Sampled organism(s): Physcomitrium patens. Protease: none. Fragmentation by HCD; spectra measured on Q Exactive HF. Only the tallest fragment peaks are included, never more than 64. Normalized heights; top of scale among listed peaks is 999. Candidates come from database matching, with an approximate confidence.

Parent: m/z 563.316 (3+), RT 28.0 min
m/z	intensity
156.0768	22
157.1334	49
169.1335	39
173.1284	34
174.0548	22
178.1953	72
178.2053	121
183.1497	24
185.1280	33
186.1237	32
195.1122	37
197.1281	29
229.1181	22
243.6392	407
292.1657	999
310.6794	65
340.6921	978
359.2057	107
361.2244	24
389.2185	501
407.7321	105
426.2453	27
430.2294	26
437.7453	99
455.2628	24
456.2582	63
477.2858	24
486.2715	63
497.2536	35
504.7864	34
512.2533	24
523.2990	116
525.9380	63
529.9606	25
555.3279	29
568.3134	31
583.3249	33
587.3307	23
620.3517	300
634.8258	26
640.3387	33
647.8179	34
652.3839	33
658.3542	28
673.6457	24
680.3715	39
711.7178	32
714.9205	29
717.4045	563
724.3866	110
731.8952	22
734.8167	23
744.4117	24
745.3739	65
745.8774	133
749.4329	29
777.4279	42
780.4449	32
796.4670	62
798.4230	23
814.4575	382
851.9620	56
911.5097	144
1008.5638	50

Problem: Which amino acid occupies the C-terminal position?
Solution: R (arginine).

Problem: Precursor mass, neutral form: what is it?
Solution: First m/z − 1.00728, then × 3: 1686.926 Da.

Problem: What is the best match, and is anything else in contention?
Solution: PPPPPPPPPPPPPPPGR (0.99)

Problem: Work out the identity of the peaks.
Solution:
  292.1657 b3
  717.4045 y7
  389.2185 b4
  814.4575 y8
  620.3517 y6
  911.5097 y9
  523.2990 y5
  359.2057 y7++
  407.7321 y8++
  310.6794 y6++
  456.2582 y9++
  486.2715 b5
  1008.5638 y10
  777.4279 b8
  680.3715 b7
  195.1122 b2
  504.7864 y10++
  652.3839 a7
  583.3249 b6
  749.4329 a8
  555.3279 a6
  426.2453 y4
  361.2244 a4

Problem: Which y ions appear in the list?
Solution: y4, y5, y6, y7, y8, y9 and y10.

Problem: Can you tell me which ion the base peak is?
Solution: Peak at m/z 292.1657, assigned b3: the first 3 residues (PPP), charge 1+.